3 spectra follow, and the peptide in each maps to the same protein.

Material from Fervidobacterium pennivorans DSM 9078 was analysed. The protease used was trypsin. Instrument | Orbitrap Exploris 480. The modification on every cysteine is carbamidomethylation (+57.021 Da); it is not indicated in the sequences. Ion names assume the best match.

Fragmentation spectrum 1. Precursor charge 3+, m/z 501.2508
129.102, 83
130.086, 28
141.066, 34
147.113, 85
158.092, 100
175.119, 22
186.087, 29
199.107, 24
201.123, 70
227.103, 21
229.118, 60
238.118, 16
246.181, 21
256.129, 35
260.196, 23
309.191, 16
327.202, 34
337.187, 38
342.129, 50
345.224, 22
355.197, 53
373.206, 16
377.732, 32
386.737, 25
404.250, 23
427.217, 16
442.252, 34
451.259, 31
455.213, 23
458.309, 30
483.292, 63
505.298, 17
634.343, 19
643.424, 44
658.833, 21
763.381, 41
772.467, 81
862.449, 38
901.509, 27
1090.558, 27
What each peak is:
158.09  a2
147.11  y1
129.10  y1-H2O
342.13  internal-PED
763.38  y6
862.45  y7
186.09  b2
130.09  y1-NH3
1090.56  y9
455.21  internal-PEDI
404.25  y3
658.83  y11^2
634.34  y5
505.30  y4
Sequence: NAPEDIVEETKEK - 0.99

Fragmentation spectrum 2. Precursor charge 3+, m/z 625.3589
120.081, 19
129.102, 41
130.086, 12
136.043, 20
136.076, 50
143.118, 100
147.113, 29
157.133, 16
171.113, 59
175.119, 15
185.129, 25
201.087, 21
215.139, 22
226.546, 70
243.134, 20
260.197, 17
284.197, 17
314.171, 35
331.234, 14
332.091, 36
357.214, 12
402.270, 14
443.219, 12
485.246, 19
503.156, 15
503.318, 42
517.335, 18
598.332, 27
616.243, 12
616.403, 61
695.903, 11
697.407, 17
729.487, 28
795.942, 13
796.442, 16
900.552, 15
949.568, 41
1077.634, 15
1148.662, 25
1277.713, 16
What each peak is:
143.12  a2
616.40  y5
171.11  b2
136.08  imm Y
949.57  y8
129.10  y1-H2O
314.17  internal-IAE
147.11  y1
729.49  y6
1148.66  y10
185.13  internal-IA
215.14  internal-EL-CO
201.09  internal-AE
243.13  internal-EL
517.34  y4
284.20  b3
796.44  y14^2 M+1
1277.71  y11
157.13  internal-IA-CO
1077.63  y9
795.94  y14^2
130.09  y1-NH3
695.90  y12^2
Sequence: AVIAELEAQGYLVKIEK - 0.99

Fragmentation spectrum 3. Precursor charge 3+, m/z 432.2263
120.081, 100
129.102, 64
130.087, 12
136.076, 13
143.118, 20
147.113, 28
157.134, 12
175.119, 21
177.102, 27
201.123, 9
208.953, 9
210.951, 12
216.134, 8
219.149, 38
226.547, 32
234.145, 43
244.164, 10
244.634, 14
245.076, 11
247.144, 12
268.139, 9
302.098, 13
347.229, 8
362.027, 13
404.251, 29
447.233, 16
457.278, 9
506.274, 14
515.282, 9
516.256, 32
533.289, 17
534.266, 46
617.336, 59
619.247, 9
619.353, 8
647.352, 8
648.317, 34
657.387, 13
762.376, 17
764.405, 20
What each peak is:
120.08  imm F
129.10  y1-H2O
534.27  b4
234.15  y2
648.32  y6
516.26  b4-H2O
404.25  y4
147.11  y1
762.38  b6
533.29  y5
506.27  a4
302.10  internal-DEG
130.09  y1-NH3
245.08  internal-DE
201.12  internal-LS
268.14  b2-H2O
515.28  y5-H2O
347.23  y3
647.35  b5
216.13  y2-H2O
619.35  a5
Sequence: ERFTLDEGLSK - 0.99

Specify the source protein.
Valine--tRNA ligase (valS, H9UBI1).

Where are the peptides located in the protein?
ERFTLDEGLSK (140-150), AVIAELEAQGYLVKIEK (318-334), NAPEDIVEETKEK (833-845).

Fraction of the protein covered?
Sequence coverage: 41/867 residues, 5%.